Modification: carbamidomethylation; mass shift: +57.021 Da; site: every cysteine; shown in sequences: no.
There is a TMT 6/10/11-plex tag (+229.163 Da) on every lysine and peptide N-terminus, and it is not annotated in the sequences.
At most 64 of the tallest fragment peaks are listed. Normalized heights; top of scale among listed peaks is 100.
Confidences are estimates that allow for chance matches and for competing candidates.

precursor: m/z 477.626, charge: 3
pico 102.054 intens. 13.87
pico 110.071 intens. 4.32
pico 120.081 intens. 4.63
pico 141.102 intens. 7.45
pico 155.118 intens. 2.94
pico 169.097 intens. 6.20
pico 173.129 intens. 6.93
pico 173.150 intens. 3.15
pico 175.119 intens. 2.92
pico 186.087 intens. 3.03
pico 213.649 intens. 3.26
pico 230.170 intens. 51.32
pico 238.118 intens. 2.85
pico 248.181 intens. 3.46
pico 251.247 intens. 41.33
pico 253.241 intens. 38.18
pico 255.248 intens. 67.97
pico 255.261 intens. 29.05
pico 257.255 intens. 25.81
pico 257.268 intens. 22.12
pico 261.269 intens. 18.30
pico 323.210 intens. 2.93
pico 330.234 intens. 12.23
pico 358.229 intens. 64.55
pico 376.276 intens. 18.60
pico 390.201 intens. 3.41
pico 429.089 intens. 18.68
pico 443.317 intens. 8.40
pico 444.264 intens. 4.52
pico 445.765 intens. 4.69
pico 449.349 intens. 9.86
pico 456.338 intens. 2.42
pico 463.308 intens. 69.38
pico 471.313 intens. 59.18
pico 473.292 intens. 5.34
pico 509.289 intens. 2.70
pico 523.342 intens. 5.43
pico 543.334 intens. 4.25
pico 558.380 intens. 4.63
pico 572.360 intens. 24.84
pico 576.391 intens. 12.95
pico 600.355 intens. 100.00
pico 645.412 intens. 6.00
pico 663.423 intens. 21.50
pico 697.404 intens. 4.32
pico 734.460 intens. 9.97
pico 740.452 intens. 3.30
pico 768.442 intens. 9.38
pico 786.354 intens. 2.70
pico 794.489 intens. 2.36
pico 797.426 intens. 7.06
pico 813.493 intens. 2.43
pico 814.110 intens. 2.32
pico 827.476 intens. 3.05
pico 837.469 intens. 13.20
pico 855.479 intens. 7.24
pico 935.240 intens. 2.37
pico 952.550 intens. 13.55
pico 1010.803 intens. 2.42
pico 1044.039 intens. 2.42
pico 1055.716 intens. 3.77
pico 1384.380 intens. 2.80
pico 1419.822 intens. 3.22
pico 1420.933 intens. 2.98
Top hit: QLEPASLSK (confident, 99%)
Modified residues: only the fixed ones; Monoisotopic mass: 1429.8546 Da; Bonds covered: 8 of 8; Taxon: Cyprinodon variegatus; Neutral mass: 1429.856 Da
Assignments: 102.05 [imm E] | 141.10 [PA-CO internal] | 169.10 [PA internal] | 230.17 [whole tag] | 323.21 [y4-H2O 2+] | 330.23 [a1] | 358.23 [b1] | 376.28 [y1] | 443.32 [a2] | 463.31 [y2] | 471.31 [b2] | 558.38 [y3-H2O] | 572.36 [a3] | 576.39 [y3] | 600.36 [b3] | 645.41 [y4-H2O] | 663.42 [y4] | 697.40 [b4] | 734.46 [y5] | 740.45 [a5] | 768.44 [b5] | 827.48 [a6] | 837.47 [b6-H2O] | 855.48 [b6]

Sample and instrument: This one is from Cyprinodon variegatus. Protease for the digest: trypsin. Recorded on LTQ Orbitrap Elite.